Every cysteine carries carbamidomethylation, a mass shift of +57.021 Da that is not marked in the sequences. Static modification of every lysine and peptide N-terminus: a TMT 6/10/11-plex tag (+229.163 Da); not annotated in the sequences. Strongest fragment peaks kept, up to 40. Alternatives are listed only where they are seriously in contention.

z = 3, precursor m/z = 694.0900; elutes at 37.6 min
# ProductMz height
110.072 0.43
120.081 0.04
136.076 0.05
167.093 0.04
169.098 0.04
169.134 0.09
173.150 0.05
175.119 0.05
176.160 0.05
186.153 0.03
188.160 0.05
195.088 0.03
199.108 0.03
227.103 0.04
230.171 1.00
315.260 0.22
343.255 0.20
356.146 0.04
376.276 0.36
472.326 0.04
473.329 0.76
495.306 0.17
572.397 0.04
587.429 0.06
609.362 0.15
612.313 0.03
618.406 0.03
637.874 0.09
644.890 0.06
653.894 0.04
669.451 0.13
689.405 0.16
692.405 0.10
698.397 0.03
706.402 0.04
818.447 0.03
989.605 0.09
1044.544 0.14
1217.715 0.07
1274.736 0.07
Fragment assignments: 230.171 whole tag; 473.329 y2; 110.072 immonium H; 376.276 y1; 495.306 b5++; 609.362 b7++; 669.451 y4; 637.874 b8++; 989.605 b5; 1274.736 b8; 1217.715 b7; 587.429 b1; 706.402 b9++; 167.093 int(GH-CO); 572.397 y3; 195.088 int(GH)
Putative peptide: KISSDLDGHPVPK (99%)
Modified residues: only the fixed ones; Elemental formula: C85[13C]12H161N20[15N]3O26; Calculated mass: 2079.2297 Da; Intensity explained: 68%; Bonds covered: 8 of 12; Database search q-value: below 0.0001; Source protein: Transketolase (Tkt, P40142); Residues: 102-114; Stretches of unproven order: I2-D5, L6-D7

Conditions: In terms of species, the sample is from Mus musculus. The sample: material: skeletal muscle. Protease for the digest: trypsin. Instrument = Q Exactive HF.